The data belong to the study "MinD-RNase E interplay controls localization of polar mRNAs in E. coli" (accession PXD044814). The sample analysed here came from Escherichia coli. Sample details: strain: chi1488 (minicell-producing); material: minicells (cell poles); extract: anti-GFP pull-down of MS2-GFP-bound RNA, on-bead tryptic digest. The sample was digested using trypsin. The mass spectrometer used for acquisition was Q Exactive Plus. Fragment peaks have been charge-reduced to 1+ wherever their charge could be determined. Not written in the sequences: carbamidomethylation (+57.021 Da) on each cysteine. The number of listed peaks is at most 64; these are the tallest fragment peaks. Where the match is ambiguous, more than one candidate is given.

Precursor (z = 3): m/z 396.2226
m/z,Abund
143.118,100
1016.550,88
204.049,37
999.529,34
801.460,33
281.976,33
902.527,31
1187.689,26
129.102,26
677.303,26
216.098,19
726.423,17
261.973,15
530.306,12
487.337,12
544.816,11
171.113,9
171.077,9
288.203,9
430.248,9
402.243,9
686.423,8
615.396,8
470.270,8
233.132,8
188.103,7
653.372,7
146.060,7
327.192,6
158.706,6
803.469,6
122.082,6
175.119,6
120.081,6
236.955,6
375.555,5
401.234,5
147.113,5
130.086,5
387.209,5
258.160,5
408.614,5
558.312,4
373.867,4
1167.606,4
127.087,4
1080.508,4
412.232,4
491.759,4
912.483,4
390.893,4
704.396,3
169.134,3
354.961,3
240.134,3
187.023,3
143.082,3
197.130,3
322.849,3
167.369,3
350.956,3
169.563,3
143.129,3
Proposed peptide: AVNTDAQALRK
Match confidence: near certain, 99%
Other contenders: nothing close
Calculated monoisotopic mass: 1185.6466 Da
Mass error: -0.5 ppm
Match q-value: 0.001
Protein match: Cell division protein FtsZ (ftsZ, P0A9A8)
Protein positions: 41-51
Protein's organism: Escherichia coli
Measured neutral mass: 1185.646 Da
Specificity: one end was not made by the enzyme
Ion assignments: {"y1-18": 129.102, "y1-17": 130.086, "a2": 143.118, "y1": 147.113, "b2": 171.113, "NT-28 internal": 188.103, "NT internal": 216.098, "y7^2": 401.234, "y4": 487.337, "y10^2": 558.312, "y5": 615.396, "y7": 801.460, "y9-17": 999.529, "y9": 1016.550}